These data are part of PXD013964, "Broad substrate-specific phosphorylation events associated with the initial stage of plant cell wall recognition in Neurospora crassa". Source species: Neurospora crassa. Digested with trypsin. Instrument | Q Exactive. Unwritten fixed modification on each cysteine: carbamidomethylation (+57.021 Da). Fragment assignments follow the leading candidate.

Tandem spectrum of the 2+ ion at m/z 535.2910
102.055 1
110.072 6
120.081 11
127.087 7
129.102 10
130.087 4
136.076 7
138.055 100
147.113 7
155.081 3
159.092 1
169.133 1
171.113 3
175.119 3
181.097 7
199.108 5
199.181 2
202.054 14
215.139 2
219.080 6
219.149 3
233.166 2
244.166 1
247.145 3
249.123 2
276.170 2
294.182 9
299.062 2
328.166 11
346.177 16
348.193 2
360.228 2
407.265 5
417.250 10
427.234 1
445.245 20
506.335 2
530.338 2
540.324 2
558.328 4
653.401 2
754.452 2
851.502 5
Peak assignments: 147.11 -> y1, 294.18 -> y2, 407.27 -> y3, 506.34 -> y4, 653.40 -> y5, 754.45 -> y6, 851.50 -> y7, 219.08 -> b2, 129.10 -> y1-18, 130.09 -> y1-17, 276.17 -> y2-18, 417.25 -> y7-18(2+), 155.08 -> b2-64, 328.17 -> internal PTF-18, 346.18 -> internal PTF, 348.19 -> internal TFV, 360.23 -> internal FVI, 445.25 -> internal PTFV, 558.33 -> internal PTFVI, 120.08 -> F immonium
Proposed peptides:
- AM[Oxidation]PTFVIFK (99%)
Mods: oxidation on M2
Precursor mass error: -0.3 ppm
Intensity explained: 43%
Bond coverage: 7 of 8
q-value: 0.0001
Source protein: Thioredoxin II (NCU06556, F5HBN4)
Measured neutral mass: 1068.567 Da
Order not fixed by the main ion series: A1-M2